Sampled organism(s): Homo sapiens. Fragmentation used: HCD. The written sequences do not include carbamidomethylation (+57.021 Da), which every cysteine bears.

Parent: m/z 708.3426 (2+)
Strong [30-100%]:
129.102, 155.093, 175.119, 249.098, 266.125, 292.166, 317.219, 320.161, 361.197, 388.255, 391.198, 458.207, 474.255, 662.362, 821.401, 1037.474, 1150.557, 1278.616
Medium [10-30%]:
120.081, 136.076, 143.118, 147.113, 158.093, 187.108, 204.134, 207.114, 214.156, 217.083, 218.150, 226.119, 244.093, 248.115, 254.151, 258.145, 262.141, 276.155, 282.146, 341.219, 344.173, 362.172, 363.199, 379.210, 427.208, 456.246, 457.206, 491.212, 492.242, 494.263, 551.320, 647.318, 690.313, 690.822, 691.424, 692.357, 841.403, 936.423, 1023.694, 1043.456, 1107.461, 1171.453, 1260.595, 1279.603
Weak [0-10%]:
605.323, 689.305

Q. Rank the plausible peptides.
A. HQITDESLESTR
How sure: 99%

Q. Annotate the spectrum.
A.
175.119  y1
363.199  y3
492.242  y4
605.323  y5
692.357  y6
821.401  y7
936.423  y8
1037.474  y9
1150.557  y10
1278.616  y11
266.125  b2
379.210  b3
158.093  y1-NH3
1260.595  y11-H2O
248.115  b2-H2O
249.098  b2-NH3
361.197  b3-H2O

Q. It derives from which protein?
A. Synaptosomal-associated protein 23 (SNAP23, O00161), residues 14 to 25.

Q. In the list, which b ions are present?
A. b2 and b3.

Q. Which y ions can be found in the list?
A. y1, y3, y4, y5, y6, y7, y8, y9, y10 and y11.

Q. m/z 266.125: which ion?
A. Peak m/z 266.125 -> b2: the first 2 residues (HQ), charge 1+.